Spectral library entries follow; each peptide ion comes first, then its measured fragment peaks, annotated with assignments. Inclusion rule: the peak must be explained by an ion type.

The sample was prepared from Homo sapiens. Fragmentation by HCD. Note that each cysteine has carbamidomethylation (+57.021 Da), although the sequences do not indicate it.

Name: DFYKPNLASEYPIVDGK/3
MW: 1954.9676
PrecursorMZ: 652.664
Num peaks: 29
102.056 143 imm(E)
120.081 718 imm(F)
129.103 637 y1-H2O
130.087 168 y1-NH3
136.076 999 imm(Y)
147.113 280 y1
183.150 187 internal PI-CO
204.135 214 y2
211.145 197 internal PI
212.103 120 internal PN
217.083 111 internal SE
228.135 73 internal NL
235.108 558 a2
263.103 220 b2
292.166 72 internal YK
314.688 116 y6^2
319.162 196 y3
325.188 107 internal PNL
396.224 86 y7^2
418.231 232 y4
425.240 187 internal PIVD
426.167 76 b3
531.318 99 y5
628.369 767 y6
765.358 233 b6
791.435 207 y7
878.443 195 b7
1007.508 226 y9
1165.554 88 b10
Estimated confidence: confident